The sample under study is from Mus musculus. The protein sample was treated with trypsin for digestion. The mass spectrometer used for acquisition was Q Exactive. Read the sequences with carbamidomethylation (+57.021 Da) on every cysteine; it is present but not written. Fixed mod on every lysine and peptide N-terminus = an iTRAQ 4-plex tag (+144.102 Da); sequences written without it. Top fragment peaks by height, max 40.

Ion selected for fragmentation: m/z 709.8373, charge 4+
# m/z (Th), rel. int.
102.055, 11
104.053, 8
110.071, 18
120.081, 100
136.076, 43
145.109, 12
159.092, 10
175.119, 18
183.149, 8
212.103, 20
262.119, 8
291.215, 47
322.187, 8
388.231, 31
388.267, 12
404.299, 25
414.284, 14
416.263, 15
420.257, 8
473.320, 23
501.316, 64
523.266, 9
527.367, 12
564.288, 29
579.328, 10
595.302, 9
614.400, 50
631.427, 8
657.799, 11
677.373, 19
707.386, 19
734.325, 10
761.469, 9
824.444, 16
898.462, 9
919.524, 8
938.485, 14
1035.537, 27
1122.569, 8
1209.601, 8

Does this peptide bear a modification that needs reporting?
No, none to report.

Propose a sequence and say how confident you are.
1. VSGILFNDEMDDFSSPNFINQFR (secure, 99%)

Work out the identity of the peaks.
Imm-E = 102.055; Imm-M = 104.053; Imm-F = 120.081; whole tag = 145.109; y1 = 175.119; int(PN) = 212.103; int(FN) = 262.119; y2 = 322.187; b3 = 388.231; a4 = 473.320; b4 = 501.316; y4 = 564.288; b5 = 614.400; y5 = 677.373; b6 = 761.469; y6 = 824.444; y7 = 938.485; y8 = 1035.537; y9 = 1122.569; y10 = 1209.601

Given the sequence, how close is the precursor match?
The calculated m/z comes out at 709.8397, for an error of -3.3 ppm.